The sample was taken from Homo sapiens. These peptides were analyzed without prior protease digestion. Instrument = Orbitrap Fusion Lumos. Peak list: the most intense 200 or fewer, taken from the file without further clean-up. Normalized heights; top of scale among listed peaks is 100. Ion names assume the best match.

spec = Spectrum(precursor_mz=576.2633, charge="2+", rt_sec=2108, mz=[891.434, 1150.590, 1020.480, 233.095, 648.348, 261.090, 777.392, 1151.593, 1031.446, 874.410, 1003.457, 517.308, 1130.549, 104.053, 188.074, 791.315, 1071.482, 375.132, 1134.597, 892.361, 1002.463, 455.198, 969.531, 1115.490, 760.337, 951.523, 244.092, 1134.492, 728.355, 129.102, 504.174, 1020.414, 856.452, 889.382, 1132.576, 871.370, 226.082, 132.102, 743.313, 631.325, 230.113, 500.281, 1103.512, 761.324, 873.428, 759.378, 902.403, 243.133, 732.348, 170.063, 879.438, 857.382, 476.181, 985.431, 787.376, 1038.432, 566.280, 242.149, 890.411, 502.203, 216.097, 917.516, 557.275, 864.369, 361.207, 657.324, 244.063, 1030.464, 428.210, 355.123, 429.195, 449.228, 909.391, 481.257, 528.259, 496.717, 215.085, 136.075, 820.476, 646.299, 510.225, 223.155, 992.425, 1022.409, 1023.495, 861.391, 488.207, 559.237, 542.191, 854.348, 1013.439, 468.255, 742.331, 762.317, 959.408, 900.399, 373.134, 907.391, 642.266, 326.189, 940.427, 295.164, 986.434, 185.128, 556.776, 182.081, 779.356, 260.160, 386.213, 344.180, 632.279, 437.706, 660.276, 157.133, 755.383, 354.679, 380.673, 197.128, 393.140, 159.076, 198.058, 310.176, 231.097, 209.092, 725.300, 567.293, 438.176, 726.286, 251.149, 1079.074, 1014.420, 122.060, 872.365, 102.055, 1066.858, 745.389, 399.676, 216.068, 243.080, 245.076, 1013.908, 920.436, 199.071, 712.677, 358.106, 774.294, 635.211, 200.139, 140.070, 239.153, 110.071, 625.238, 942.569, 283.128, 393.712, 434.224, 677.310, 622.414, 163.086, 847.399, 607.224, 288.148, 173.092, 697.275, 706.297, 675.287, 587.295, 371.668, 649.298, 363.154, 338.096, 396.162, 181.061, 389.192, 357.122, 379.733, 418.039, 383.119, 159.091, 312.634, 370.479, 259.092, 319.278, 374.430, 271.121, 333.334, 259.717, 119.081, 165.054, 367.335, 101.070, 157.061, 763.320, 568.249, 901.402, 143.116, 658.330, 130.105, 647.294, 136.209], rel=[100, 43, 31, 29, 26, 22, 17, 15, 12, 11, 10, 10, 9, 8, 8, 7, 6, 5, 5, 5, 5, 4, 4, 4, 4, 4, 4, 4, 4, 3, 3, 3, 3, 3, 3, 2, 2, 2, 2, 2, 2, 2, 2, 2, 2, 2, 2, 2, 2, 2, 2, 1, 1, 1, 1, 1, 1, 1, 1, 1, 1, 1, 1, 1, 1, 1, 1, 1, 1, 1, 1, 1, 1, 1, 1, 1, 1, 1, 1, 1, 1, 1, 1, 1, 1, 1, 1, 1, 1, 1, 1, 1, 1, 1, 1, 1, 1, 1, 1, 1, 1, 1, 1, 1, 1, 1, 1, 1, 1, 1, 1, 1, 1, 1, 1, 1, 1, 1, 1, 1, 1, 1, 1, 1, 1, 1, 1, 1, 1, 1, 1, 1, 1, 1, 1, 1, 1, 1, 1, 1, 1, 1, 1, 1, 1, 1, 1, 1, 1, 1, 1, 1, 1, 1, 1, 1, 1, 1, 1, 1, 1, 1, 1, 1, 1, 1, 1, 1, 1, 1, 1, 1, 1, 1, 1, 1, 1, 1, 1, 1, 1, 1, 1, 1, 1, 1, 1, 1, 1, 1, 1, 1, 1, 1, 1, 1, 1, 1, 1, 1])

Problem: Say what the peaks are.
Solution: 101.070: imm. Q | 102.055: imm. E | 104.053: imm. M | 132.102: y_1 | 216.097: int EN-CO | 226.082: int EN-H2O | 230.113: int TQ | 233.095: a_2 | 242.149: y_2-H2O | 243.080: b_2-H2O | 243.133: y_2-NH3 | 244.092: int EN | 260.160: y_2 | 261.090: b_2 | 288.148: int MR | 344.180: y_3-NH3 | 355.123: int ENE-H2O | 357.122: b_3-H2O | 358.106: b_3-NH3 | 361.207: y_3 | 373.134: int ENE | 375.132: b_3 | 386.213: int RTQ | 396.162: b_6 2+ | 437.706: y_7-NH3 2+ | 438.176: b_7-NH3 2+ | 476.181: a_4 | 500.281: y_4-NH3 | 502.203: b_8-NH3 2+ | 504.174: b_4 | 517.308: y_4 | 607.224: a_5 | 631.325: y_5-NH3 | 635.211: b_5 | 648.348: y_5 | 759.378: y_6-H2O | 763.320: a_6 | 774.294: b_6-NH3 | 777.392: y_6 | 791.315: b_6 | 864.369: a_7 | 873.428: y_7-H2O | 874.410: y_7-NH3 | 891.434: y_7 | 892.361: b_7 | 992.425: a_8 | 1002.463: y_8-H2O | 1003.457: y_8-NH3 | 1020.414: b_8 | 1020.480: y_8

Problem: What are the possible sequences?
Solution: MENEMRTQL
Match probability: 99%